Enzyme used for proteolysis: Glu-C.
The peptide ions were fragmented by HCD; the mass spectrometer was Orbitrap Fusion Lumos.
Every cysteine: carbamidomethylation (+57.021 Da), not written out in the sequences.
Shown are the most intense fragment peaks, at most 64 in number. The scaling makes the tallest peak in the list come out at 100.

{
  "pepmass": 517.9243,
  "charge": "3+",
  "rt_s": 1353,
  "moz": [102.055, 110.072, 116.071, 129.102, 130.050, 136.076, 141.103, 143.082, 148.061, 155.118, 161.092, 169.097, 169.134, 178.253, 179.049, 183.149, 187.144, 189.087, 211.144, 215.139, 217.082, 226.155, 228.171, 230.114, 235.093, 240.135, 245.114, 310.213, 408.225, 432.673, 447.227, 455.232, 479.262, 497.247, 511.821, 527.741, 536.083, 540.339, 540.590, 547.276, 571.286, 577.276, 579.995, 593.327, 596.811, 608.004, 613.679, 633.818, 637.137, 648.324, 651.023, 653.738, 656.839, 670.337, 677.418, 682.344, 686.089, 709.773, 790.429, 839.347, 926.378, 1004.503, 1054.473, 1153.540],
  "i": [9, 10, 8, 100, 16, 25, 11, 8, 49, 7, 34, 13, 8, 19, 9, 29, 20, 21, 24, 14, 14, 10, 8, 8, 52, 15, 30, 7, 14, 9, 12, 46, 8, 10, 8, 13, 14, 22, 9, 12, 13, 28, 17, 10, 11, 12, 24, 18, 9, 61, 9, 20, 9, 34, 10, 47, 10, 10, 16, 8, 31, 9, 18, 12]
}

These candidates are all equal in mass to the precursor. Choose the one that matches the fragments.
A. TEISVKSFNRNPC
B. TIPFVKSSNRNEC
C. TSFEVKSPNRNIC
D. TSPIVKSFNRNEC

Candidate D: TSPIVKSFNRNEC.

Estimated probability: 0.99
Identified fragments:
- 682.344: y11^2
- 455.232: y11^3
- 161.092: a2
- 926.378: y7
- 577.276: y9^2
- 189.087: b2
- 1054.473: y8
- 633.818: y10^2
- 527.741: y8^2
- 1153.540: y9
- 102.055: imm. E
- 179.049: y1
- 839.347: y6
- 310.213: internal-PIV